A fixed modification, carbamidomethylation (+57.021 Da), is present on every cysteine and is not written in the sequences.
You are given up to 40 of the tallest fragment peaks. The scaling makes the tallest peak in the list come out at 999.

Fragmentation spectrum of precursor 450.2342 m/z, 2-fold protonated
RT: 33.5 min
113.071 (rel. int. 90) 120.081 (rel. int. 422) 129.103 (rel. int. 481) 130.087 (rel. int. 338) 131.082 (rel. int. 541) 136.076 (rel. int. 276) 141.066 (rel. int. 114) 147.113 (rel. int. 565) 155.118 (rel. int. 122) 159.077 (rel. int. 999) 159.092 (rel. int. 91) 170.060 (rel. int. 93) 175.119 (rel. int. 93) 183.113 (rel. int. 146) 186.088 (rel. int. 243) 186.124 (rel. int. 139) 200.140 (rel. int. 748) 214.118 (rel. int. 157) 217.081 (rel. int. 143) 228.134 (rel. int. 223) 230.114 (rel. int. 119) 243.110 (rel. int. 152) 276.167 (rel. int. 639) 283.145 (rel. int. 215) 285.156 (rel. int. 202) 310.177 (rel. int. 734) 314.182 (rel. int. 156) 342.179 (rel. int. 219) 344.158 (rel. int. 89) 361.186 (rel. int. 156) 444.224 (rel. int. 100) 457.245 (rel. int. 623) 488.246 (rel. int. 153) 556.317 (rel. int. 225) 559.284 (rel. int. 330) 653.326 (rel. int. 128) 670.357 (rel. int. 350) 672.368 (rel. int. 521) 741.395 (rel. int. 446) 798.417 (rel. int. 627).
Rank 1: TGANVFYK, 99%
Chemical formula: C42H62N10O12
Calculated monoisotopic mass: 898.4549 Da
Precursor error: -1.1 ppm
Explained intensity: 68%
Bonds covered: 7 of 7
Source protein: L-threonine dehydratase catabolic TdcB (tdcB, Q182J9)
Location: 35-42
Taxon: Clostridioides difficile
Measured neutral mass: 898.454 Da
Peak assignments:
113.071 (rel. int. 90)[?] 120.081 (rel. int. 422)[imm F] 129.103 (rel. int. 481)[y(1)-H2O] 130.087 (rel. int. 338)[y(1)-NH3] 131.082 (rel. int. 541)[a(2)] 136.076 (rel. int. 276)[imm Y] 141.066 (rel. int. 114)[b(2)-H2O] 147.113 (rel. int. 565)[y(1)] 155.118 (rel. int. 122)[?] 159.077 (rel. int. 999)[b(2)] 159.092 (rel. int. 91)[?] 170.060 (rel. int. 93)[?] 175.119 (rel. int. 93)[?] 183.113 (rel. int. 146)[?] 186.088 (rel. int. 243)[internal AN] 186.124 (rel. int. 139)[internal NV-CO] 200.140 (rel. int. 748)[?] 214.118 (rel. int. 157)[internal NV] 217.081 (rel. int. 143)[?] 228.134 (rel. int. 223)[?] 230.114 (rel. int. 119)[b(3)] 243.110 (rel. int. 152)[internal GAN] 276.167 (rel. int. 639)[?] 283.145 (rel. int. 215)[?] 285.156 (rel. int. 202)[internal ANV] 310.177 (rel. int. 734)[y(2)] 314.182 (rel. int. 156)[?] 342.179 (rel. int. 219)[internal GANV] 344.158 (rel. int. 89)[b(4)] 361.186 (rel. int. 156)[internal NVF] 444.224 (rel. int. 100)[?] 457.245 (rel. int. 623)[y(3)] 488.246 (rel. int. 153)[?] 556.317 (rel. int. 225)[y(4)] 559.284 (rel. int. 330)[?] 653.326 (rel. int. 128)[y(5)-NH3] 670.357 (rel. int. 350)[y(5)] 672.368 (rel. int. 521)[?] 741.395 (rel. int. 446)[y(6)] 798.417 (rel. int. 627)[y(7)].

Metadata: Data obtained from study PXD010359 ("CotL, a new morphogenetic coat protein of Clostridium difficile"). The sample analysed here came from Clostridioides difficile 630. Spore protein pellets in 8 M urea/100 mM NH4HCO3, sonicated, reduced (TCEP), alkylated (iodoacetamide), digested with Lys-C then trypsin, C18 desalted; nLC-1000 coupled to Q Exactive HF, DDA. Sample details: strain: 630; material: spores; extract: total spore proteins, urea 8 M. Digestion protease: trypsin. Tandem mass spectra were obtained on Q Exactive HF by means of HCD fragmentation.